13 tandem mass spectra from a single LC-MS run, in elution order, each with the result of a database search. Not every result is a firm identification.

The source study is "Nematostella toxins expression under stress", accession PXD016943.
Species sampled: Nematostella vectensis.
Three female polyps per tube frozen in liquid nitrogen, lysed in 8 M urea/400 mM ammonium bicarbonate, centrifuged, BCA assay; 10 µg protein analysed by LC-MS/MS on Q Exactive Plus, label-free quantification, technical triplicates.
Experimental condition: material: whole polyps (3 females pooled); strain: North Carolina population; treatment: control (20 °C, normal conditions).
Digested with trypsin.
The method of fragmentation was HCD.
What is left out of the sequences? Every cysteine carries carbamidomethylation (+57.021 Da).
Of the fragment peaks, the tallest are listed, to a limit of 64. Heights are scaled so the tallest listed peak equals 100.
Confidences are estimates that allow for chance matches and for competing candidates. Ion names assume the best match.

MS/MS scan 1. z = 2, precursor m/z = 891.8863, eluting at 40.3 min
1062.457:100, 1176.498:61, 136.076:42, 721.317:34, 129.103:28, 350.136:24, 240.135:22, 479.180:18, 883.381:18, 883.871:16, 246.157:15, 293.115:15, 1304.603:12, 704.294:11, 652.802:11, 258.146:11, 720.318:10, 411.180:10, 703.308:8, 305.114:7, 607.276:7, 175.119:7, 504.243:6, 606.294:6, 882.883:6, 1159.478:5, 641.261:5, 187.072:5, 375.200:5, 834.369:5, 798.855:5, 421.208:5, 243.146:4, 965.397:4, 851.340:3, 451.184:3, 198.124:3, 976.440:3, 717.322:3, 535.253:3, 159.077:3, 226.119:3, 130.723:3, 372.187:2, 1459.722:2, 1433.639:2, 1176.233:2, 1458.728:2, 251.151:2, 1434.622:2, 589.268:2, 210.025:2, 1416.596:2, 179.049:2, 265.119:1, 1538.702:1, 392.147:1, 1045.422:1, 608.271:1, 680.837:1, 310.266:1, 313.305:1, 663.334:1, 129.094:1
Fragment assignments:
y1+	175.12
y2+	246.16
y3+	375.20
y4+	504.24
y6+	720.32
y8+	965.40
y9+	1062.46
y10+	1176.50
y11+	1304.60
y11++	652.80
y12+	1433.64
y12++	717.32
y13++	798.86
y14++	834.37
b2+	187.07
b3+	350.14
b4+	479.18
b5+	607.28
b6+	721.32
y10-NH3+	1159.48
b5-H2O+	589.27
b6-H2O+	703.31
b6-NH3+	704.29
a2+	159.08
a4+	451.18
precursor-H2O++	882.88
precursor-NH3++	883.38
int(EK-H2O)	240.14
int(KN)	243.15
int(EK)	258.15
int(YE-CO)	265.12
int(YE)	293.12
int(EKN)	372.19
int(YEK)	421.21
int(YEKN)	535.25
immonium Y	136.08
Top candidate: DAYEKNPNMSEEEAR
Conf.: 99%
Could also be: -
PTMs: none
Precursor mass error: +3.0 ppm
From protein: Proteasome subunit beta (NEMVEDRAFT_v1g167347, A7S7D6)
Protein positions: 195-209

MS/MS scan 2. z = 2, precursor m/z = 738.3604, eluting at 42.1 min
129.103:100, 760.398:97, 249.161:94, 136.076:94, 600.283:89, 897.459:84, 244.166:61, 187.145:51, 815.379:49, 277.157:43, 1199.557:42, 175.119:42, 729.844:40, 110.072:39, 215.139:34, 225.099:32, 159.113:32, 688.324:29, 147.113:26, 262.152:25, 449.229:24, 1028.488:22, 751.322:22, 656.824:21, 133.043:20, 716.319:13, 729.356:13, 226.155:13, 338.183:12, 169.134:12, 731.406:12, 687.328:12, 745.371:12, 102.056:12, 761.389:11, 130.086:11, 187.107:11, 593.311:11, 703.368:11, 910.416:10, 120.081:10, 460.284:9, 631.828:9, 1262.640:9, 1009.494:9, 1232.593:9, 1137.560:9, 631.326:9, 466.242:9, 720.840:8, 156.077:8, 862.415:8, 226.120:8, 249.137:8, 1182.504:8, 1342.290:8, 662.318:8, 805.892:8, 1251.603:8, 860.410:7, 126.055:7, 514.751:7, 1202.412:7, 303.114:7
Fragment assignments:
y1+	175.12
y2+	262.15
y4+	460.28
y6+	703.37
y7+	760.40
y8+	897.46
y8++	449.23
y9+	1028.49
y9++	514.75
y11+	1199.56
y11++	600.28
y12++	656.82
b2+	277.16
b6+	716.32
a2+	249.16
a6+	688.32
precursor-H2O++	729.36
precursor-NH3++	729.84
int(VS-CO)	159.11
int(VS)	187.11
int(GNM)	303.11
immonium E	102.06
immonium H	110.07
immonium Y	136.08
Top candidate: YIGNMHGNEVVSR
Conf.: 99%
Could also be: -
PTMs: none
Precursor mass error: +5.1 ppm
From protein: Peptidase M14 domain-containing protein (NEMVEDRAFT_v1g836, A7SWF6)
Protein positions: 63-75

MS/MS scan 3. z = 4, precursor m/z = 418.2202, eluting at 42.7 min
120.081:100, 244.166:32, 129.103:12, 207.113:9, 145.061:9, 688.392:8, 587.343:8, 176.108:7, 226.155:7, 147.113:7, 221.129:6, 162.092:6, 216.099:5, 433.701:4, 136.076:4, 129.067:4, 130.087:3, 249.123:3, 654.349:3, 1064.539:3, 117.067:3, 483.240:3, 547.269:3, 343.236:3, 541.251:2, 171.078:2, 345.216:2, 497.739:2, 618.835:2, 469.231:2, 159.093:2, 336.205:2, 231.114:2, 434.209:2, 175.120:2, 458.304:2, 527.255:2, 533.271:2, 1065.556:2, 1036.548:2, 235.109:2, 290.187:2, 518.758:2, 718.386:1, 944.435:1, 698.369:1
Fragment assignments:
y1+	147.11
y2+	244.17
y3+	343.24
y5++	290.19
y11++	618.84
y12++	654.35
y14++	718.39
b2+	235.11
b5+	434.21
y1-H2O+	129.10
y1-NH3+	130.09
y2-H2O+	226.16
a2+	207.11
int(SG-CO)	117.07
int(GA)	129.07
int(SG)	145.06
int(SGA)	216.10
int(HVV)	336.21
immonium F	120.08
Top candidate: FSGAAGDRMPTHVVPK
Conf.: 90%
Could also be: -
PTMs: none
Precursor mass error: +6.6 ppm
From protein: UMOD/GP2/OIT3-like D8C domain-containing protein (NEMVEDRAFT_v1g242253, A7S1S9)
Probably mixed in: FTEITPK, charge 2, m/z 418.23; its peaks: b2+ 249.12, y3+ 345.22, y4+ 458.30, y5+ 587.34, y6+ 688.39

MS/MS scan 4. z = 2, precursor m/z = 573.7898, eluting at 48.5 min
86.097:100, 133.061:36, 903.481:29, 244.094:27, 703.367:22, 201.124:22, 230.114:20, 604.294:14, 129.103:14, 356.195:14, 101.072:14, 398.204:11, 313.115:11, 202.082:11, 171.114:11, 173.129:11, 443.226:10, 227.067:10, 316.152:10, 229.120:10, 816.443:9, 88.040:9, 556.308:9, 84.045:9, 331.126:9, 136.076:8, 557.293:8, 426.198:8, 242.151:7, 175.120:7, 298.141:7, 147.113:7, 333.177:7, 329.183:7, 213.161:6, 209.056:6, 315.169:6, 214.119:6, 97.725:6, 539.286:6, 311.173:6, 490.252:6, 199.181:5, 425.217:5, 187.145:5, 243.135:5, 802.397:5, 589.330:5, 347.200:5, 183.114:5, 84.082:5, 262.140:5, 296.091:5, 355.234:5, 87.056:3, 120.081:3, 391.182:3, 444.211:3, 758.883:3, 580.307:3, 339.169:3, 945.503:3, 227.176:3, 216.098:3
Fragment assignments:
y1+	147.11
y2+	262.14
y3+	391.18
y4+	490.25
y5+	604.29
y6+	703.37
y7+	816.44
y8+	903.48
b2+	244.09
b3+	331.13
b4+	444.21
y1-H2O+	129.10
b2-NH3+	227.07
b3-H2O+	313.12
b4-H2O+	426.20
a1+	88.04
a2+	216.10
int(SL-CO)	173.13
int(SL-H2O)	183.11
int(SL)	201.12
int(LV)	213.16
int(VN)	214.12
int(VE)	229.12
int(QSL-H2O)	311.17
int(QSL)	329.18
immonium E-H2O	84.05
immonium K-NH3	84.08
immonium L/I	86.10
immonium N	87.06
immonium Q	101.07
Top candidate: DQSLVNVEDK
Conf.: 99%
Could also be: -
PTMs: none
Precursor mass error: +7.5 ppm
From protein: phosphoenolpyruvate mutase (NEMVEDRAFT_v1g189422, A7SG07)
Protein positions: 246-255

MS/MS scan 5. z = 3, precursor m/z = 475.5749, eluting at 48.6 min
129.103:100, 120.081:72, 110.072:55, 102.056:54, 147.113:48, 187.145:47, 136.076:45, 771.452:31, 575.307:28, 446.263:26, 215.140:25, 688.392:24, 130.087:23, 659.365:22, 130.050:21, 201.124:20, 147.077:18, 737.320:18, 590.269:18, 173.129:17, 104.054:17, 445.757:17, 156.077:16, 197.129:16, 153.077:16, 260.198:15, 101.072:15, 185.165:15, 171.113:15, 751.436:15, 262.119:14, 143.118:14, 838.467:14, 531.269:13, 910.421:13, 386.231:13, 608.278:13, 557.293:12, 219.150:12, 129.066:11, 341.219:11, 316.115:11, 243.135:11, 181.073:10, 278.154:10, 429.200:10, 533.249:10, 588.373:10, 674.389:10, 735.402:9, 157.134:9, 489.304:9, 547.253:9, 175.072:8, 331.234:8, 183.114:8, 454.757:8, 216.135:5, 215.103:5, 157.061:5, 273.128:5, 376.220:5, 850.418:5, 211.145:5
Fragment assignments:
y1+	147.11
y2+	260.20
y3+	331.23
y4+	446.26
y5+	575.31
y6+	688.39
b2+	243.14
b6+	608.28
b7+	737.32
b8+	850.42
y1-H2O+	129.10
y1-NH3+	130.09
y5-H2O+	557.29
b5-H2O+	533.25
b6-H2O+	590.27
a1+	102.06
a2+	215.14
int(EDA)	316.12
int(GELE)	429.20
immonium H	110.07
Top candidate: ELHGNGELEDALK
Conf.: 99%
Could also be: -
PTMs: none
Precursor mass error: +6.0 ppm
From protein: Thioredoxin domain-containing protein (NEMVEDRAFT_v1g89807, A7RQK5)
Protein positions: 288-300

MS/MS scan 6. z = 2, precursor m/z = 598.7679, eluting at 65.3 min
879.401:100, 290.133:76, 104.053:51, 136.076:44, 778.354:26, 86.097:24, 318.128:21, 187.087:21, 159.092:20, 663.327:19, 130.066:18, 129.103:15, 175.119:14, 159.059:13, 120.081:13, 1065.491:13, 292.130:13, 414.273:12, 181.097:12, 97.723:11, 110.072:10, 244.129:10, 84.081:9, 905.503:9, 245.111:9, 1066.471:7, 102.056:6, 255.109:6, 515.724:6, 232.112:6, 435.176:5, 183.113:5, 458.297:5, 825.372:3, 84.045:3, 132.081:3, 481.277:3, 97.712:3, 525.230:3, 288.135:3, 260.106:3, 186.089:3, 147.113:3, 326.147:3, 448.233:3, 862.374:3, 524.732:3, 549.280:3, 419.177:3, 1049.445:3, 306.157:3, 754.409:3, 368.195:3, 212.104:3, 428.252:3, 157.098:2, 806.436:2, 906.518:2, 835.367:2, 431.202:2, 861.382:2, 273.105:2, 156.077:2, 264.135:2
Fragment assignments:
y1+	175.12
y3+	448.23
y4+	549.28
y5+	663.33
y6+	778.35
y7+	879.40
y8+	1065.49
b2+	318.13
b3+	419.18
y7-NH3+	862.37
y8-NH3++	524.73
a2+	290.13
int(WT)	288.14
immonium L/I	86.10
immonium M	104.05
immonium W	159.09
y8-NH3++ isotope	525.23
Top candidate: MWTDNTCIR
Conf.: 99%
Could also be: -
PTMs: only the fixed ones
Precursor mass error: +8.2 ppm

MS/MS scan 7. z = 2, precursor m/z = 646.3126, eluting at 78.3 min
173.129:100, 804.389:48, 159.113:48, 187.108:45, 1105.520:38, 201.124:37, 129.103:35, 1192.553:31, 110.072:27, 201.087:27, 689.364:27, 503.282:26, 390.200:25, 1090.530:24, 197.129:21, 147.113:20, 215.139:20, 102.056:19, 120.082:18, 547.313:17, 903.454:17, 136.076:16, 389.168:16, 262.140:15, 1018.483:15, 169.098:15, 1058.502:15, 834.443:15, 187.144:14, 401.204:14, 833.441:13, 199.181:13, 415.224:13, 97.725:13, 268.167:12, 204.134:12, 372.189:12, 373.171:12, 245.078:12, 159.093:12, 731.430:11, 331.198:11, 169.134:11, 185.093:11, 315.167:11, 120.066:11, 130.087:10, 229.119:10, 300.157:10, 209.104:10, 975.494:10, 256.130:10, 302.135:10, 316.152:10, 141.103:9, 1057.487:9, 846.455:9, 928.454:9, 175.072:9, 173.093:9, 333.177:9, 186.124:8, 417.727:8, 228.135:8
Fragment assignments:
y1+	147.11
y2+	262.14
y3+	390.20
y4+	503.28
y5+	689.36
y6+	804.39
y7+	903.45
y8+	1018.48
y9+	1105.52
y10+	1192.55
b2+	187.11
b4+	389.17
y1-H2O+	129.10
y1-NH3+	130.09
y3-H2O+	372.19
y3-NH3+	373.17
b2-H2O+	169.10
b3-H2O+	256.13
a2+	159.11
int(SDV)	302.14
immonium W	159.09
Top candidate: VSSDVDWIQDK
Conf.: 90%
Could also be: -
PTMs: none
Precursor mass error: +1.1 ppm

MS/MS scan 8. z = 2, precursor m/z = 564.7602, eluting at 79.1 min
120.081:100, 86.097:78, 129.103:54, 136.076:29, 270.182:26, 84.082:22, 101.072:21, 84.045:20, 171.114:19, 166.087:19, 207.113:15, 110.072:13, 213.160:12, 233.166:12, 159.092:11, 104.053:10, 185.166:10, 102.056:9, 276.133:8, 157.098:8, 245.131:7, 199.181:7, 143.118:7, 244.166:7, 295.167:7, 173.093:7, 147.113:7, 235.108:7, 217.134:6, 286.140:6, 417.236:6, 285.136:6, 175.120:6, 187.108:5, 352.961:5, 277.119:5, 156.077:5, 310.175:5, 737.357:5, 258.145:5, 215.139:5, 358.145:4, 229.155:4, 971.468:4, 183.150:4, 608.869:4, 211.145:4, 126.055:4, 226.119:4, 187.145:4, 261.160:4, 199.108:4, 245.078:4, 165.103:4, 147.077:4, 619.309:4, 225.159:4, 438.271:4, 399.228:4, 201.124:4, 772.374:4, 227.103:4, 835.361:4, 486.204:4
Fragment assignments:
y1+	147.11
y6+	737.36
b2+	245.08
y1-H2O+	129.10
a1+	102.06
immonium E-H2O	84.05
immonium K-NH3	84.08
immonium L/I	86.10
immonium F	120.08
immonium Y	136.08
Top candidate: EDFPLYGCK
Conf.: 40%
Could also be: -

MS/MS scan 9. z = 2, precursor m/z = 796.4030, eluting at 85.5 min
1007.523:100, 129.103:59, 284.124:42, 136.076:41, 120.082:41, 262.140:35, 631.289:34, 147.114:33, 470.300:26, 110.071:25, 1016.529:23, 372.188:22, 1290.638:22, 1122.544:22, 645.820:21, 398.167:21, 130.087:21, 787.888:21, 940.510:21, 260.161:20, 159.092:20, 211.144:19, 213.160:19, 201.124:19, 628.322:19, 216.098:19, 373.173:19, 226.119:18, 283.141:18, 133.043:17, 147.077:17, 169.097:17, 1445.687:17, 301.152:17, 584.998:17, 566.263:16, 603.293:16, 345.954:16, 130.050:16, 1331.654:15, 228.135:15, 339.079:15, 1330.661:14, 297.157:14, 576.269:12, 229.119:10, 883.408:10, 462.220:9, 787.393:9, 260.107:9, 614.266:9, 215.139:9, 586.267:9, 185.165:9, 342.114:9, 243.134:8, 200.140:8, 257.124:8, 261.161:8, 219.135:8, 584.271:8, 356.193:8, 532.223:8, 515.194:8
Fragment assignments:
y1+	147.11
y2+	262.14
y4+	462.22
y5+	576.27
b5+	628.32
b8+	1016.53
b11+	1330.66
b12+	1445.69
y1-H2O+	129.10
y1-NH3+	130.09
y3-H2O+	373.17
precursor-H2O++	787.39
precursor-NH3++	787.89
immonium F	120.08
immonium W	159.09
b11+ isotope	1331.65
Top candidate: RLWGDQFINAEDK
Conf.: 90%
Could also be: -
PTMs: none
Precursor mass error: +7.8 ppm
From protein: Tr-type G domain-containing protein (NEMVEDRAFT_v1g162182, A7RSB9)
Protein positions: 235-247

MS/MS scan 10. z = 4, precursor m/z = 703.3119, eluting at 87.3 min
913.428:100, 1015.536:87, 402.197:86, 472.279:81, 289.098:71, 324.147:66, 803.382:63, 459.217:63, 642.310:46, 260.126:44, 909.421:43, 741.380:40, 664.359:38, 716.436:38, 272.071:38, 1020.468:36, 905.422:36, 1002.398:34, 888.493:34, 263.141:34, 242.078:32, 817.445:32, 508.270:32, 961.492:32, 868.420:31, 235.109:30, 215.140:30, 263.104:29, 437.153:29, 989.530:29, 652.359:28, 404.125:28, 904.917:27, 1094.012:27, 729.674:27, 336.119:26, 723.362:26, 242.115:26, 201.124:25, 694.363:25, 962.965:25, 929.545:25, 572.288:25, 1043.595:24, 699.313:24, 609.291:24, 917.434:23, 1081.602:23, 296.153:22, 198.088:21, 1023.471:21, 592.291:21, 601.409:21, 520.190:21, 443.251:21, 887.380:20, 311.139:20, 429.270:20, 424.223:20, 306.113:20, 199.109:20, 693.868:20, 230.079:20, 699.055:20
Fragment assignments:
y4+	592.29
y6+	803.38
y6++	402.20
y7+	917.43
y7++	459.22
y15++	913.43
y15+++	609.29
y16++	962.97
y16+++	642.31
y17++	1020.47
y18++	1094.01
y18+++	729.67
b2+	289.10
b3+	404.13
y15-NH3++	904.92
b2-NH3+	272.07
precursor-NH3++++	699.06
int(DGY)	336.12
int(PWRPAD)	723.36
y15-NH3++ isotope	905.42
Top candidate: CQDGYFDVPWRPADADNPNECRK
Conf.: 90%
Could also be: -
PTMs: only the fixed ones
Precursor mass error: +7.5 ppm
From protein: Laminin subunit beta-1 (NEMVEDRAFT_v1g187372, A7S9X8)
Protein positions: 297-319

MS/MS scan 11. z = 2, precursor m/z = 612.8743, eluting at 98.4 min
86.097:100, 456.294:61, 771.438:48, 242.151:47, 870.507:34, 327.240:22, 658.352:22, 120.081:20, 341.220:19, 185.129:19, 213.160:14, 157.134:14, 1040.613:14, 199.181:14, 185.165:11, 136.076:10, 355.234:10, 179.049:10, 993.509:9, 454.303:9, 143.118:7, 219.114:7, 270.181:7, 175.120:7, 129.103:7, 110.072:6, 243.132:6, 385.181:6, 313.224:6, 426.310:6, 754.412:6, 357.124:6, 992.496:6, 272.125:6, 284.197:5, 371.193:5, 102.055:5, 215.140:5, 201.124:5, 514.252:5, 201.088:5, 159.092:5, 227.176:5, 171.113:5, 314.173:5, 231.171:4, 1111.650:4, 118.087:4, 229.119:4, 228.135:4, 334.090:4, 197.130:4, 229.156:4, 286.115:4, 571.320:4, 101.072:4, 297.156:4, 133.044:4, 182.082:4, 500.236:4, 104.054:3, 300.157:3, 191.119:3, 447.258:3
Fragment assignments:
y1+	175.12
y4+	456.29
y5+	571.32
y6+	658.35
y7+	771.44
y8+	870.51
y10+	1040.61
y11+	1111.65
b2+	185.13
b3+	242.15
b4+	355.23
b5+	454.30
y7-NH3+	754.41
a2+	157.13
a4+	327.24
a5+	426.31
int(GL-CO)	143.12
int(GL)	171.11
int(LV-CO)	185.17
int(LS)	201.12
int(LV)	213.16
int(GLV)	270.18
int(AGLV)	341.22
immonium L/I	86.10
Top candidate: IAGLVLSDPALR
Conf.: 99%
Could also be: -
PTMs: none
Precursor mass error: +8.4 ppm
From protein: Aspartate aminotransferase (NEMVEDRAFT_v1g86861, A7RMR5)
Protein positions: 301-312

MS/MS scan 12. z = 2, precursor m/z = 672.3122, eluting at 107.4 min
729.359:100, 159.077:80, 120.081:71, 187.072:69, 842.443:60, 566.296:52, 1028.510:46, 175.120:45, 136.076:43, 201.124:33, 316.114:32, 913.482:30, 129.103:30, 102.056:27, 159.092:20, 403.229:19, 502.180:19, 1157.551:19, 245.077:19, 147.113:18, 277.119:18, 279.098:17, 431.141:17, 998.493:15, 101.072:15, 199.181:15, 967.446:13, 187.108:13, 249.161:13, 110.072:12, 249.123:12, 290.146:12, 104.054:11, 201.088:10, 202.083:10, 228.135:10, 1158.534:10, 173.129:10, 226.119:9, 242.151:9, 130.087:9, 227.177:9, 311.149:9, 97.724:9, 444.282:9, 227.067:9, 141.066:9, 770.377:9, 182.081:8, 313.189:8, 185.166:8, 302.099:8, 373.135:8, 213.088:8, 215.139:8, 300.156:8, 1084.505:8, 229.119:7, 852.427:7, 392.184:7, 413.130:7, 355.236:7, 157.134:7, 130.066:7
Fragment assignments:
y1+	175.12
y2+	290.15
y3+	403.23
y4+	566.30
y5+	729.36
y6+	842.44
y7+	913.48
y8+	1028.51
y9+	1157.55
b2+	187.07
b3+	316.11
b4+	431.14
b5+	502.18
b4-H2O+	413.13
a2+	159.08
int(AE)	201.09
int(LD-CO)	201.12
int(ED-H2O)	227.07
int(LD)	229.12
int(ED)	245.08
int(DAL)	300.16
int(YLD)	392.18
immonium E	102.06
immonium Y	136.08
Top candidate: DAEDALYYLDR
Conf.: 99%
Could also be: -
PTMs: none
Precursor mass error: +4.3 ppm
From protein: Serine/arginine-rich splicing factor 10 (NEMVEDRAFT_v1g81449, A7RH27)
Protein positions: 65-75

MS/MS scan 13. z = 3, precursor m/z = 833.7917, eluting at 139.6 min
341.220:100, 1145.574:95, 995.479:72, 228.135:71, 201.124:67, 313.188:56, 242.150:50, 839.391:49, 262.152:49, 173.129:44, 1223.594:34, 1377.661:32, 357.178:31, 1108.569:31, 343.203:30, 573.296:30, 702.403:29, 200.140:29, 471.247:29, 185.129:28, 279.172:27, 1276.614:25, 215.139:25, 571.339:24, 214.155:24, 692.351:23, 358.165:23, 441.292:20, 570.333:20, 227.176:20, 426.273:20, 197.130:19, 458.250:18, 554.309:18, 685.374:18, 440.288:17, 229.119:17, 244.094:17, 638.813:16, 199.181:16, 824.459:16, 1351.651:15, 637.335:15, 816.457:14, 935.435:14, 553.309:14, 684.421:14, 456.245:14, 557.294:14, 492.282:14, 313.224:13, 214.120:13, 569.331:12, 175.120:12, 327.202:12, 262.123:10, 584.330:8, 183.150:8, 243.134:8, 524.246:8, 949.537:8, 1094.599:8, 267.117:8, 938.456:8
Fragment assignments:
y6+	692.35
y8+	935.44
y10+	1145.57
y10++	573.30
y11+	1276.61
y11++	638.81
y12+	1377.66
b2+	185.13
b3+	313.19
b4+	426.27
int(INE)	357.18
int(LDE)	358.17
int(LLDE)	471.25
Top candidate: ALQLLDEILITMPINEPRPHDA
Conf.: 90%
Could also be: -
PTMs: none
Precursor mass error: +13.2 ppm
From protein: Mothers against decapentaplegic homolog (NEMVEDRAFT_v1g248037, A7SY32)
Protein positions: 380-401